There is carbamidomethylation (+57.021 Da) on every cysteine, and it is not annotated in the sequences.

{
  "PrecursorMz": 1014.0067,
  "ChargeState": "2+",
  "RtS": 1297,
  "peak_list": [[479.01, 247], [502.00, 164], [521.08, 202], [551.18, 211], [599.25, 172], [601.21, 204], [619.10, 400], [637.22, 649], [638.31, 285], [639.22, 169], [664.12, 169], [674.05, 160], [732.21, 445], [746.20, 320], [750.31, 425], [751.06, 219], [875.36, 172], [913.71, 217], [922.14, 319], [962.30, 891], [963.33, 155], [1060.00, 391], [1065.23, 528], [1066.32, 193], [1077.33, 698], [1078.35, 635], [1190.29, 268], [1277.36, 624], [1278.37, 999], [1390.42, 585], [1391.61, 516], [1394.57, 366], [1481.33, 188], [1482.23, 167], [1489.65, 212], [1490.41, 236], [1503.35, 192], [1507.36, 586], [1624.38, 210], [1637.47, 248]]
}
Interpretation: SPDSHLLSLDSNKIESER
Probability: 99%
Modifications: none | Formula: C84H139N25O33 | Theoretical neutral mass: 2025.9967 Da | Error: +1.1 ppm | Explained intensity: 63% | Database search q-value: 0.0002 | Protein: Interphotoreceptor matrix proteoglycan 1 (Impg1, Q8R1W8) | Protein positions: 320-337 | Protein's organism: Mus musculus | Neutral mass: 2025.999 Da | Order taken from the database: S1-P2, D3-H5, N12-K13, E15-R18
Peak assignments: 502.00 = y4-H2O, 619.10 = b6-H2O, 637.22 = b6, 638.31 = b6 13C, 732.21 = b7-H2O, 750.31 = b7, 875.36 = y7, 922.14 = y16++, 962.30 = y8, 963.33 = y8 13C, 1065.23 = b10, 1066.32 = b10 13C, 1077.33 = y9, 1190.29 = y10, 1277.36 = y11, 1390.42 = y12, 1391.61 = y12 13C, 1394.57 = b13, 1489.65 = b14-H2O, 1490.41 = b14-NH3, 1503.35 = y13, 1507.36 = b14

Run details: Sample source (organism): Mus musculus. Protease used: trypsin. Instrument of acquisition: LTQ Orbitrap Velos. Fragment m/z values are accurate only to about 0.5.